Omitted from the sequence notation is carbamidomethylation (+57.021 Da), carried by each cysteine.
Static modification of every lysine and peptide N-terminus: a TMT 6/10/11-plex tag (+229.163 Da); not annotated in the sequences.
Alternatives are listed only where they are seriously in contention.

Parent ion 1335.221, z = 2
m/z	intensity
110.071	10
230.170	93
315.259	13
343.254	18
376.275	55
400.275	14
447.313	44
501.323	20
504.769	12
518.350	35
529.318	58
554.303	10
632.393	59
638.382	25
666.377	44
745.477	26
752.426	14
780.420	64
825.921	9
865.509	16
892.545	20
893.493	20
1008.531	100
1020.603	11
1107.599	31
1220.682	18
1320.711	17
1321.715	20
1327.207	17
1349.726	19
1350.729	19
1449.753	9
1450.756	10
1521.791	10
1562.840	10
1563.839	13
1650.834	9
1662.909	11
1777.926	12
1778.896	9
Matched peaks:
| m/z | ion |
|---|---|
| 1008.531 | b7 |
| 230.170 | whole tag |
| 780.420 | b5 |
| 632.393 | y4 |
| 529.318 | b3 |
| 376.275 | y1 |
| 447.313 | y2 |
| 666.377 | b4 |
| 518.350 | y3 |
| 1107.599 | b8 |
| 745.477 | y5 |
| 638.382 | a4 |
| 1321.715 | y10 isotope |
| 892.545 | y6 |
| 501.323 | a3 |
| 1350.729 | b10 isotope |
| 1349.726 | b10 |
| 343.254 | b1 |
| 1220.682 | b9 |
| 1320.711 | y10 |
| 400.275 | b2 |
| 752.426 | a5 |
| 1563.839 | y12 isotope |
| 315.259 | a1 |
| 1020.603 | y7 |
| 1450.756 | y11 isotope |
| 110.071 | imm(H) |
| 1562.840 | y12 |
| 1449.753 | y11 |
Candidate sequences:
1. LGEHNIDVLEGNEQFINAAK (99%)
Elemental formula: C112[13C]8H191N29[15N]2O37
Monoisotopic mass: 2668.4226 Da
Backbone bonds with an ion: 16 of 19
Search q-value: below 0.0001
Measured neutral mass: 2668.427 Da
Order not shown by the fragments: I6-D7, G11-E13

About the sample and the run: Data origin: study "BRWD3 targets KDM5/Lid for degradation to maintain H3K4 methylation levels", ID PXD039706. Sample species: Drosophila melanogaster. The sample: material: embryos; time: 18-24 h after egg laying; extract: anti-HA immunoprecipitation; mixed conditions: BRWD3-HA IP and Oregon-R control IP, 3 replicates each. Digested with trypsin. Fragment spectra were generated by HCD and measured on Orbitrap Fusion.